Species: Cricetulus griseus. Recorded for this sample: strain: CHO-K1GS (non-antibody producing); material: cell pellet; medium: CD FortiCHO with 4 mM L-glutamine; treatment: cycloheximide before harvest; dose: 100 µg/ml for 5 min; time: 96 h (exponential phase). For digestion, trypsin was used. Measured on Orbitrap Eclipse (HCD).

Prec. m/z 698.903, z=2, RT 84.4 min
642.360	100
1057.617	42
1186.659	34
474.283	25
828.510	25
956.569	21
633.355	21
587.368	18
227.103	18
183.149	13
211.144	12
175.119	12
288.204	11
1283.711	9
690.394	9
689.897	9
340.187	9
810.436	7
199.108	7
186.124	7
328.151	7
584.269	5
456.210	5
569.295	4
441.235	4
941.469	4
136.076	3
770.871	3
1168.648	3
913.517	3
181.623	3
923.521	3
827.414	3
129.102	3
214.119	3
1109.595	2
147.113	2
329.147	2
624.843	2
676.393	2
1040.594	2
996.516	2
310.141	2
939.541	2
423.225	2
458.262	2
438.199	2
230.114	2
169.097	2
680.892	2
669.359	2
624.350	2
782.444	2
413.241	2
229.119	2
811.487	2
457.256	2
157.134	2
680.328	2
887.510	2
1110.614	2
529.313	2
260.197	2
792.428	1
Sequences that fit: {"LPETQQLLWLR": "near certain, 99%"}
Chemical formula: C65H105N17O17; Calculated mass: 1395.7874 Da; Bonds covered: 9 of 10; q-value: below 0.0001; Measured neutral mass: 1395.791 Da
Assigned peaks:
642.360 → y10++
1057.617 → y8+
1186.659 → y9+
474.283 → y3+
828.510 → y6+
956.569 → y7+
633.355 → y10-H2O++
587.368 → y4+
227.103 → internal-PE
183.149 → a2+
211.144 → b2+
175.119 → y1+
288.204 → y2+
1283.711 → y10+
690.394 → precursor-NH3++
689.897 → precursor-H2O++
340.187 → b3+
810.436 → b7+
199.108 → internal-PE-CO
328.151 → internal-PET
584.269 → internal-PETQQ
456.210 → internal-PETQ
569.295 → b5+
441.235 → b4+
1168.648 → y9-H2O+
923.521 → b8+
1109.595 → b9+
1040.594 → y8-NH3+
310.141 → internal-PET-H2O
939.541 → y7-NH3+
423.225 → b4-H2O+
230.114 → internal-TQ
782.444 → a7+
413.241 → a4+
811.487 → y6-NH3+
457.256 → y3-NH3+
680.328 → b6-NH3+
529.313 → y8++
792.428 → b7-H2O+